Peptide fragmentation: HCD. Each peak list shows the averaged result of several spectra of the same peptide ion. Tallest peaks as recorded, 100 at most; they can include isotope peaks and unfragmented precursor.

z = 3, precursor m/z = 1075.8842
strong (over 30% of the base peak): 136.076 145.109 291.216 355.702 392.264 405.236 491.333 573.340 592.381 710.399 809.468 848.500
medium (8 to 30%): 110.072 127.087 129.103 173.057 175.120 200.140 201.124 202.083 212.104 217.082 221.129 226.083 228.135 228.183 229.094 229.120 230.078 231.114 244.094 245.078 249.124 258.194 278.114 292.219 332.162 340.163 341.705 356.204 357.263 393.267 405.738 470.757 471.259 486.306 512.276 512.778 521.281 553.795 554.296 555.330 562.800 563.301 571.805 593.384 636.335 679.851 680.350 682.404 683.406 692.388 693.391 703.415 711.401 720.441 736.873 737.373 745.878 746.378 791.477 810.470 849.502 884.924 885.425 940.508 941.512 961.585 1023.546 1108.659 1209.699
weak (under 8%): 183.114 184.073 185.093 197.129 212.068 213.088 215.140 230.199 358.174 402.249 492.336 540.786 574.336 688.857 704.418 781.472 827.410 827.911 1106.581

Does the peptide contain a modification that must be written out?
Yes. To be listed: an iTRAQ 4-plex tag on the N-terminus and an iTRAQ 4-plex tag on K26.

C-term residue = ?
Lysine (K).

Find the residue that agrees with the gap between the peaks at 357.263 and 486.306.
They sit 129.043 apart, and that matches glutamate (E) (residue mass 129.043).

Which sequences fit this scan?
{"[iTRAQ4plex]-IVESHVMTTFSNYDTFTFLGAQTVTK[iTRAQ4plex]": "99%"}

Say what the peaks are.
* 110.072 = immonium H
* 136.076 = immonium Y
* 145.109 = intact tag
* 183.114 = TV-H2O internal
* 184.073 = SN-H2O internal
* 201.124 = TV internal
* 202.083 = SN internal
* 217.082 = ES internal
* 221.129 = TF-CO internal
* 229.120 = VE internal
* 230.199 = a1
* 231.114 = VM internal
* 249.124 = TF internal
* 258.194 = b1
* 278.114 = NY internal
* 291.216 = y1
* 292.219 = y1 isotope
* 332.162 = VMT internal
* 355.702 = b5^2+
* 356.204 = b5^2+ isotope
* 357.263 = b2
* 358.174 = GAQT internal
* 392.264 = y2
* 393.267 = y2 isotope
* 405.236 = b6^2+
* 405.738 = b6^2+ isotope
* 470.757 = b7^2+
* 471.259 = b7^2+ isotope
* 486.306 = b3
* 491.333 = y3
* 492.336 = y3 isotope
* 512.276 = b8-H2O^2+
* 512.778 = b8-H2O^2+ isotope
* 521.281 = b8^2+
* 555.330 = b4-H2O
* 562.800 = b9-H2O^2+
* 563.301 = b9-H2O^2+ isotope
* 571.805 = b9^2+
* 573.340 = b4
* 574.336 = b4 isotope
* 592.381 = y4
* 593.384 = y4 isotope
* 636.335 = b10-H2O^2+
* 679.851 = b11-H2O^2+
* 680.350 = b11-H2O^2+ isotope
* 682.404 = a5
* 683.406 = a5 isotope
* 688.857 = b11^2+
* 692.388 = b5-H2O
* 693.391 = b5-H2O isotope
* 703.415 = y5-NH3
* 704.418 = y5-NH3 isotope
* 710.399 = b5
* 711.401 = b5 isotope
* 720.441 = y5
* 736.873 = b12-H2O^2+
* 737.373 = b12-H2O^2+ isotope
* 745.878 = b12^2+
* 746.378 = b12^2+ isotope
* 781.472 = a6
* 791.477 = y6
* 809.468 = b6
* 810.470 = b6 isotope
* 827.410 = b13^2+
* 827.911 = b13^2+ isotope
* 848.500 = y7
* 849.502 = y7 isotope
* 884.924 = b14^2+
* 885.425 = b14^2+ isotope
* 940.508 = b7
* 941.512 = b7 isotope
* 961.585 = y8
* 1023.546 = b8-H2O
* 1108.659 = y9
* 1209.699 = y10

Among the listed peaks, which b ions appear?
b1, b2, b3, b4, b5, b6, b7, b8, b9, b11, b12, b13 and b14.

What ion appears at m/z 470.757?
The annotation at m/z 470.757 is b7^2+, which stands for the first 7 residues (IVESHVM), charge 2+.

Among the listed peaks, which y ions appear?
y1, y2, y3, y4, y5, y6, y7, y8, y9 and y10.